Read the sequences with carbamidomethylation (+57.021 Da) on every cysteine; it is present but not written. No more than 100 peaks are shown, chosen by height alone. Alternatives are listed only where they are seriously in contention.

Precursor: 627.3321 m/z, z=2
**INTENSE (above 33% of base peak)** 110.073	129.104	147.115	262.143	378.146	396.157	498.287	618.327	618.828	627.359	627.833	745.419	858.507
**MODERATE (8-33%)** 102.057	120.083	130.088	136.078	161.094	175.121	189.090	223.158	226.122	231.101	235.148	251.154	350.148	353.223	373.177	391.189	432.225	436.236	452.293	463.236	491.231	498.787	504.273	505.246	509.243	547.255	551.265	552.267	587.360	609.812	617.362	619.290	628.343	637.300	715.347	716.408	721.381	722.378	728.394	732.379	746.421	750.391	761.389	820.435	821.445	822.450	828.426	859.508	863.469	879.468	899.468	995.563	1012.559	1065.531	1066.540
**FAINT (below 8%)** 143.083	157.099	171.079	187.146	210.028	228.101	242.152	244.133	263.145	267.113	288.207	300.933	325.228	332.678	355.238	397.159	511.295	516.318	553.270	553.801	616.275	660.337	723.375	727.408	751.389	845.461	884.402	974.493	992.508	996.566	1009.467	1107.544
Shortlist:
  EEHIQLLEDK - high
Modified residues: none; Elemental formula: C54H88N14O20; Monoisotopic mass: 1252.6299 Da; Matched intensity: 58%; Bond coverage: 8 of 9; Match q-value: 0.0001; Order not shown by the fragments: none
What each peak is: {"102.057": "a1", "110.073": "imm. H", "129.104": "y1-H2O", "130.088": "y1-NH3", "147.115": "y1", "223.158": "HI-CO internal", "231.101": "a2", "242.152": "IQ internal", "244.133": "y2-H2O", "251.154": "HI internal", "262.143": "y2", "263.145": "y2 isotope", "267.113": "EH internal", "355.238": "IQL internal", "373.177": "y3-H2O", "378.146": "b3-H2O", "391.189": "y3", "396.157": "b3", "397.159": "b3 isotope", "491.231": "b4-H2O", "498.287": "y8++", "498.787": "y8++ isotope", "504.273": "y4", "509.243": "b4", "553.801": "y9-H2O++", "617.362": "y5", "618.327": "p-H2O++", "618.828": "p-H2O++ isotope", "619.290": "b5-H2O", "637.300": "b5", "727.408": "y6-H2O", "728.394": "y6-NH3", "732.379": "b6-H2O", "745.419": "y6", "746.421": "y6 isotope", "750.391": "b6", "751.389": "b6 isotope", "845.461": "b7-H2O", "858.507": "y7", "859.508": "y7 isotope", "863.469": "b7", "992.508": "b8", "995.563": "y8", "996.566": "y8 isotope", "1107.544": "b9"}

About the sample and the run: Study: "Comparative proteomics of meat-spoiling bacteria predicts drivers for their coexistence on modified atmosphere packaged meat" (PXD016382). Sample conditions: material: bacterial cells; medium: meat simulation medium; time: exponential growth phase. The protein sample was treated with trypsin for digestion. Spectra from Q Exactive HF-X, fragmentation method HCD.